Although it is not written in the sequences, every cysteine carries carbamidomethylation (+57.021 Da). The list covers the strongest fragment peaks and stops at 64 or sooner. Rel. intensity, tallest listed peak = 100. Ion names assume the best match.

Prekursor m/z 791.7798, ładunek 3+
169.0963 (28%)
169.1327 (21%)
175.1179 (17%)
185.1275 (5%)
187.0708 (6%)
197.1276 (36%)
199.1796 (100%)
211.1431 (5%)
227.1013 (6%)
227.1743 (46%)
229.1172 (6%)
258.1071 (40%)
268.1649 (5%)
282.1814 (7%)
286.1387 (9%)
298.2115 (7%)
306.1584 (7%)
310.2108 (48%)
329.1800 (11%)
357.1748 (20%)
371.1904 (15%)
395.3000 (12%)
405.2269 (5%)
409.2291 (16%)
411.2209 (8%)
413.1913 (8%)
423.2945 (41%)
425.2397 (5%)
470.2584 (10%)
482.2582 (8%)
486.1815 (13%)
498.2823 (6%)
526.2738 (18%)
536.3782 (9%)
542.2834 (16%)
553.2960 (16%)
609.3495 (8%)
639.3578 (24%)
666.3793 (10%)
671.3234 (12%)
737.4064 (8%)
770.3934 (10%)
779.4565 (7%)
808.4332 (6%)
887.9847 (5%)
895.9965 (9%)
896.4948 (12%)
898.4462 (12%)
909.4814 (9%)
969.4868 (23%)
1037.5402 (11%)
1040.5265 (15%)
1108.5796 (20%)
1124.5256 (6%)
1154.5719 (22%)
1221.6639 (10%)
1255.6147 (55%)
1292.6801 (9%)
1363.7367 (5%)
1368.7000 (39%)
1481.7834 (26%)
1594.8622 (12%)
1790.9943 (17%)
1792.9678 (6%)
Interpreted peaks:
169.1327  internal VP-CO
175.1179  y1
185.1275  internal IA
187.0708  internal GE
197.1276  internal VP
199.1796  a2
227.1743  b2
229.1172  internal EV
258.1071  internal AGE
286.1387  internal GEV
298.2115  b3
306.1584  y2
310.2108  internal PVL
329.1800  internal ITN
357.1748  internal QVE
371.1904  internal IAGE
405.2269  y3
423.2945  internal PVLL
425.2397  internal EVPV
536.3782  internal PVLLI
542.2834  y4
671.3234  y5
770.3934  y6
779.4565  b8
895.9965  y16 2+
896.4948  y16 2+ isotope
898.4462  y7
969.4868  y8
1040.5265  y9
1154.5719  y10
1255.6147  y11
1368.7000  y12
1481.7834  y13
1594.8622  y14
1790.9943  y16
Putative peptide: IIAGEVPVLLITNAAQVEHVMR
P(correct): 99%
Other candidates: none found
Monoisotopic mass: 2372.3250 Da; Mass error: -3.1 ppm; Matched intensity: 71%; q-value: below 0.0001; Protein match: Putative Uroporphyrinogen III synthase HemD (NITMOv2_4528, A0A0K2GJX4); Position in protein: 192-213; Neutral mass: 2372.318 Da
Further peaks fit a co-eluting peptide: FAHGIIPESGDPAVPALEAAIAQTAQSLPHR (4+, m/z 791.91): y3 409.2291, b4 413.1913, b5 526.2738, b6 639.3578, y6 737.4064, y7 808.4332, y8 909.4814, y9 1037.5402, y10 1108.5796, b11 1124.5256, y11 1221.6639, y13 1363.7367

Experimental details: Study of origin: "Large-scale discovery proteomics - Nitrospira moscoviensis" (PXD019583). In terms of species, the sample is from Nitrospira moscoviensis. Proteins were cut into peptides with trypsin. Acquisition was done on Q Exactive.